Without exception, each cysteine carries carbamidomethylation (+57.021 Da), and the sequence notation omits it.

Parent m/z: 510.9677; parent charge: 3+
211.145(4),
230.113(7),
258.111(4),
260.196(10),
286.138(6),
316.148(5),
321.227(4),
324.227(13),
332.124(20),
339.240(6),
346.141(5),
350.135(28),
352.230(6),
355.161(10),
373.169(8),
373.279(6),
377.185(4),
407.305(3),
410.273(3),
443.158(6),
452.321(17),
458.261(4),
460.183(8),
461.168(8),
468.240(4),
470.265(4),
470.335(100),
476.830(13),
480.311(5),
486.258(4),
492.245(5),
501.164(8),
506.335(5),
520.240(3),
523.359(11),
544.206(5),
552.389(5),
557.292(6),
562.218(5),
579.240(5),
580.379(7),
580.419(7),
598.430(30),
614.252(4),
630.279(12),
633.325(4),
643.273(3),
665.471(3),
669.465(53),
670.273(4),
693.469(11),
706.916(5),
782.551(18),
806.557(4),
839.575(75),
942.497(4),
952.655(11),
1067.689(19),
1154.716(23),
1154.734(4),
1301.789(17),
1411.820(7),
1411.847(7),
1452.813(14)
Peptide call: TQFSDLGLAKPLLK (firm)
PTMs: none | Calculated mass: 1529.8817 Da | Precursor mass error: -0.3 ppm | Cleavages seen: 11 of 13 | From protein: DEAD-box ATP-dependent RNA helicase RhpA (CCNA_00878, A0A0H3C5T6) | Protein positions: 2-15 | Taxon: Caulobacter vibrioides | Measured neutral mass: 1529.881 Da | Order not shown by the fragments: T1-Q2, L13-K14
Peak labels:
211.145(4) <internal-PL>,
230.113(7) <b2>,
258.111(4) <?>,
260.196(10) <y2>,
286.138(6) <internal-DLG>,
316.148(5) <internal-SDL>,
321.227(4) <?>,
324.227(13) <internal-PLL>,
332.124(20) <internal-FSD-H2O>,
339.240(6) <internal-KPL>,
346.141(5) <?>,
350.135(28) <internal-FSD>,
352.230(6) <?>,
355.161(10) <?>,
373.169(8) <?>,
373.279(6) <y3>,
377.185(4) <b3>,
407.305(3) <?>,
410.273(3) <?>,
443.158(6) <?>,
452.321(17) <y4-H2O>,
458.261(4) <?>,
460.183(8) <?>,
461.168(8) <?>,
468.240(4) <?>,
470.265(4) <?>,
470.335(100) <y4>,
476.830(13) <y9 2+>,
480.311(5) <?>,
486.258(4) <?>,
492.245(5) <?>,
501.164(8) <?>,
506.335(5) <?>,
520.240(3) <?>,
523.359(11) <?>,
544.206(5) <?>,
552.389(5) <?>,
557.292(6) <?>,
562.218(5) <b5-NH3>,
579.240(5) <b5>,
580.379(7) <?>,
580.419(7) <?>,
598.430(30) <y5>,
614.252(4) <?>,
630.279(12) <?>,
633.325(4) <?>,
643.273(3) <?>,
665.471(3) <?>,
669.465(53) <y6>,
670.273(4) <?>,
693.469(11) <?>,
706.916(5) <y13-NH3 2+>,
782.551(18) <y7>,
806.557(4) <?>,
839.575(75) <y8>,
942.497(4) <?>,
952.655(11) <y9>,
1067.689(19) <y10>,
1154.716(23) <y11>,
1154.734(4) <?>,
1301.789(17) <y12>,
1411.820(7) <y13-H2O>,
1411.847(7) <?>,
1452.813(14) <?>

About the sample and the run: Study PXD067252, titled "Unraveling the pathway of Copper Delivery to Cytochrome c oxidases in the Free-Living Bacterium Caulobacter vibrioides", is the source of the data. The analysed material came from Caulobacter vibrioides NA1000. The proteins were cleaved with trypsin. Acquisition was done on timsTOF Pro.